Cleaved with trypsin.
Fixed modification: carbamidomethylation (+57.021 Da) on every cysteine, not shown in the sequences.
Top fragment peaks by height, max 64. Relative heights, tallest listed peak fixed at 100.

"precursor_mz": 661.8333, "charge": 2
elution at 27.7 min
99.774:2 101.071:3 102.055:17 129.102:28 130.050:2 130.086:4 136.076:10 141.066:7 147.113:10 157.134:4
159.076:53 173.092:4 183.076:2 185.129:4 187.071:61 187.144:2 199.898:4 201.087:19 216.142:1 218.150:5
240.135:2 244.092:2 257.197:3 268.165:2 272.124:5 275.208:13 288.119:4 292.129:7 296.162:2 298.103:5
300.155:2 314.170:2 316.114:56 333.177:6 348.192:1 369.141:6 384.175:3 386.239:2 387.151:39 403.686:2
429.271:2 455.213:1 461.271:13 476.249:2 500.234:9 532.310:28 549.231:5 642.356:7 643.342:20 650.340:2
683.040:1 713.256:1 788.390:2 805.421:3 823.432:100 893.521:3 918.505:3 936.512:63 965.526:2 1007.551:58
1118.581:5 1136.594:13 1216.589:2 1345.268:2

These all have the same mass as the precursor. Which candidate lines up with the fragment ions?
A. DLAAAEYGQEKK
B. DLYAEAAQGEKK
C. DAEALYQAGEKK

Which one? C, DAEALYQAGEKK.

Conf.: very strong
Peaks accounted for:
* 101.07 = imm(Q)
* 102.06 = imm(E)
* 129.10 = y1-H2O
* 130.09 = y1-NH3
* 136.08 = imm(Y)
* 147.11 = y1
* 157.13 = int(AL-CO)
* 159.08 = a2
* 173.09 = int(AE-CO)
* 183.08 = int(AE-H2O)
* 185.13 = int(AL)
* 187.07 = b2
* 201.09 = int(AE)
* 257.20 = y2-H2O
* 272.12 = int(AEA)
* 275.21 = y2
* 288.12 = a3
* 292.13 = int(YQ)
* 296.16 = int(EAL-H2O)
* 298.10 = b3-H2O
* 314.17 = int(EAL)
* 316.11 = b3
* 348.19 = int(ALY)
* 369.14 = b4-H2O
* 386.24 = y3-H2O
* 387.15 = b4
* 461.27 = y4
* 476.25 = int(ALYQ)
* 500.23 = b5
* 532.31 = y5
* 642.36 = y6-H2O
* 643.34 = y6-NH3
* 805.42 = y7-H2O
* 823.43 = y7
* 918.51 = y8-H2O
* 936.51 = y8
* 1007.55 = y9
* 1118.58 = y10-H2O
* 1136.59 = y10